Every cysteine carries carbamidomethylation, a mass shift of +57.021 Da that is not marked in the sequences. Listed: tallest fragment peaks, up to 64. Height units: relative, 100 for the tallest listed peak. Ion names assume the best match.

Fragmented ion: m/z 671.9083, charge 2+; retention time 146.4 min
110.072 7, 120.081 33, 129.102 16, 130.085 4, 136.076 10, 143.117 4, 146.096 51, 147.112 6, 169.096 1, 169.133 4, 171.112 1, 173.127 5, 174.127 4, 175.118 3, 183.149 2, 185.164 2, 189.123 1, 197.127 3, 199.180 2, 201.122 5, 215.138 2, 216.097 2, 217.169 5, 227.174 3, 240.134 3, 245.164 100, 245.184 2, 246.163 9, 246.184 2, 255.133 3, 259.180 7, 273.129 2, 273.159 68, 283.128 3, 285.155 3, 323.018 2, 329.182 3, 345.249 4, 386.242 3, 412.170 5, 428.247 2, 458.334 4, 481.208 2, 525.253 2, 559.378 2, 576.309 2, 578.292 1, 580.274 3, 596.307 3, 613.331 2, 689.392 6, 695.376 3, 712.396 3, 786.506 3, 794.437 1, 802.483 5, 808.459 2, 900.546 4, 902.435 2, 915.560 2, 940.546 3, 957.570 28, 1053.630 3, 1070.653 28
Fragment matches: 147.112 is y1 | 345.249 is y3 | 458.334 is y4 | 559.378 is y5 | 786.506 is y7 | 900.546 is y8 | 957.570 is y9 | 1070.653 is y10 | 273.159 is b2 | 386.242 is b3 | 129.102 is y1-H2O | 130.085 is y1-NH3 | 940.546 is y9-NH3 | 1053.630 is y10-NH3 | 245.164 is a2 | 143.117 is internal IG-CO | 171.112 is internal IG | 197.127 is internal TL-H2O | 215.138 is internal TL | 216.097 is internal NT | 285.155 is internal IGN | 329.182 is internal LNT | 428.247 is internal NTLV | 120.081 is imm. F
Match: (+26)-VFIGNLNTLVVK
Estimated probability: 0.80
Neutral mass: 1341.802 Da

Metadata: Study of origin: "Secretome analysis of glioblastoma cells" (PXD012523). In terms of species, the sample is from Homo sapiens. Sample details: strain: LN308 glioblastoma cell line; material: conditioned medium (secretome); medium: serum-free DMEM; extract: ethanol-precipitated proteins, tryptic digest. For digestion, trypsin was used. Data were collected with HCD fragmentation on Q Exactive.